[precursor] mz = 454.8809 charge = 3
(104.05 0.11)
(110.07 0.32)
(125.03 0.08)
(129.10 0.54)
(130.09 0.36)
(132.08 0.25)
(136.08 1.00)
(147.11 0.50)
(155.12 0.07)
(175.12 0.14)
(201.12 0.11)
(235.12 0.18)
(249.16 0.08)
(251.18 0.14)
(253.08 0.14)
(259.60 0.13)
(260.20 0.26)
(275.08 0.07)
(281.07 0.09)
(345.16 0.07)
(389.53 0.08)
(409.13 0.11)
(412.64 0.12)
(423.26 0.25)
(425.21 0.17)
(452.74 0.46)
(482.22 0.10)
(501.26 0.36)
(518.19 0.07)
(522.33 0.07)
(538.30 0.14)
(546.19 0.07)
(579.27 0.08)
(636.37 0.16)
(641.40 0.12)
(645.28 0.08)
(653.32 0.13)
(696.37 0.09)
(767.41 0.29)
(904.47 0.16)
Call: NC[Carbamidomethyl]SPHMNVYLK
Chance of being right: 99%
Also possible: nothing close
Modifications: carbamidomethylation on C2; Chemical formula: C58H91N17O17S2; Calculated mass: 1361.6220 Da; Matched intensity: 71%; Protein match: Bis(5'-adenosyl)-triphosphatase ENPP4 (ENPP4, Q9Y6X5); Location: 286-296; Protein's organism: Homo sapiens; Order not fixed by the main ion series: N1-C2
Labelled peaks:
immonium M	104.05
immonium H	110.07
y1-18	129.10
y1-17	130.09
immonium Y	136.08
y1	147.11
int. PH	235.12
y2	260.20
b2	275.08
int. MNV	345.16
b7-17(2+)	412.64
y3	423.26
y7(2+)	452.74
int. HMNV	482.22
y8(2+)	501.26
y4	522.33
int. PHMNV	579.27
y5	636.37
y6	767.41
y7	904.47

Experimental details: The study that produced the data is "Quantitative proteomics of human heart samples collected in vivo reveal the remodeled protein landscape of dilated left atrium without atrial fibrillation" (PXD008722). Material from Homo sapiens was analysed. The proteins underwent trypsin digestion. The measurements used Q Exactive as the mass spectrometer and HCD for fragmentation.